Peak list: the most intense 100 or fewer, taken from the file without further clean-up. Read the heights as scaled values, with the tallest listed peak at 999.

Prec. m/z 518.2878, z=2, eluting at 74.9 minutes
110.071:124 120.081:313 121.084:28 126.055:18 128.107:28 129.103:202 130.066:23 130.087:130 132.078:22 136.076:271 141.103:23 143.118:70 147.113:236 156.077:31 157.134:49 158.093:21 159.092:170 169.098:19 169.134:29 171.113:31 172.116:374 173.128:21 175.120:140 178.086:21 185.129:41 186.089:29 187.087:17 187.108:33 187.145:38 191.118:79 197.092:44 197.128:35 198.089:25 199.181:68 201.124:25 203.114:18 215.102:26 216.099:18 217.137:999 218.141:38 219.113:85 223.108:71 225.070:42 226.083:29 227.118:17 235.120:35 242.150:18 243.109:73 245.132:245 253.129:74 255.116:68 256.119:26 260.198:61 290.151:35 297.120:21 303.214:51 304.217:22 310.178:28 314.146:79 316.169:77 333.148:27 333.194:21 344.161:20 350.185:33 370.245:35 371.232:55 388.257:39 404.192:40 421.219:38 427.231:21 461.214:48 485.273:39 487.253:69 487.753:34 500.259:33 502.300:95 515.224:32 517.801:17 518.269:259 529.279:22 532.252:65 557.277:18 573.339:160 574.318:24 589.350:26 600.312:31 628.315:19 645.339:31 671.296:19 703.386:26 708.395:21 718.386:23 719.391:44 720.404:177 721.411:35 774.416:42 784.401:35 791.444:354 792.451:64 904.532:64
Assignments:
imm. F 120.081
imm. F 13C 121.084
y1-H2O 129.103
y1-NH3 130.087
y1 147.113
internal LA-CO 157.134
internal AN-CO 158.093
internal LA 185.129
internal AN 186.089
internal AF-CO 191.118
a2 217.137
a2 13C 218.141
internal AF 219.113
internal QL 242.150
internal NQ 243.109
b2 245.132
y2 260.198
internal AFA 290.151
internal ANQ 314.146
b3 316.169
y3-H2O 370.245
y3-NH3 371.232
y3 388.257
internal AFAN 404.192
internal ANQL 427.231
internal FANQ 461.214
y4-NH3 485.273
y4 502.300
y5 573.339
y6-NH3 703.386
y6 720.404
y6 13C 721.411
y7-NH3 774.416
y7 791.444
y7 13C 792.451
y8 904.532
Sequence: MLAFANQLK
Match confidence: 0.99
Matched intensity: 56%
Bonds covered: 8 of 8
Neutral mass: 1034.561 Da

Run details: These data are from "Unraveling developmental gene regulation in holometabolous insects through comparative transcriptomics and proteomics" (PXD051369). The sample was obtained from Bombyx mori. Recorded for this sample: material: whole animal; time: pupa, day 3 post-pupation; stage: pupa. Protein cleavage by trypsin. How were the spectra acquired? On Orbitrap Exploris 480, using HCD.